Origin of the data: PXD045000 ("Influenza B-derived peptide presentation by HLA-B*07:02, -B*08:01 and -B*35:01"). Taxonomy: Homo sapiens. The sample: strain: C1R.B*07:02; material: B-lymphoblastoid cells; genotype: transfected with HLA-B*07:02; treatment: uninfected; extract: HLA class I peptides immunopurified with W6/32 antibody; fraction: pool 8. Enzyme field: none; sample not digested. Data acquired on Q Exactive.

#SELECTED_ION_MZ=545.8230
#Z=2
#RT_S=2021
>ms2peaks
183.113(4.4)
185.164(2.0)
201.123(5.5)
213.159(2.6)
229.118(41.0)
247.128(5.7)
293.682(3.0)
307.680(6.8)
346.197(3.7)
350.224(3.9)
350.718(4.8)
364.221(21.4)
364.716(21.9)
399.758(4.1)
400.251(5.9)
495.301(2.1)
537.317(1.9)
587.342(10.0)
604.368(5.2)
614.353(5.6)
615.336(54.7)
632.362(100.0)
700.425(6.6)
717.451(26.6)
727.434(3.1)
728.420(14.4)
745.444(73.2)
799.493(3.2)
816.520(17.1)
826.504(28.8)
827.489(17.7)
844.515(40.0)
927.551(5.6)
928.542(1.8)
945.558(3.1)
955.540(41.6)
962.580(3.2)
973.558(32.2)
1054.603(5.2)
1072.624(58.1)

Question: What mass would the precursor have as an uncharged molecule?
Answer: Applying (m/z − 1.00728) × 2 yields 1089.631 Da.

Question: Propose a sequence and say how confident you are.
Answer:
1) QPRLHIVEV: 99%

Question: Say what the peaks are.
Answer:
y2 247.13
y3 346.20
y8 962.58
b4 495.30
b5 632.36
b6 745.44
b7 844.52
b8 973.56
y2-H2O 229.12
y8-NH3 945.56
b5-H2O 614.35
b5-NH3 615.34
b5-H2O++ 307.68
b6-H2O 727.43
b6-NH3 728.42
b6-H2O++ 364.22
b6-NH3++ 364.72
b7-H2O 826.50
b7-NH3 827.49
b8-H2O 955.54
a5 604.37
a6 717.45
a7 816.52
internal IV-CO 185.16
internal IV 213.16

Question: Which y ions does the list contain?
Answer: y2, y3 and y8.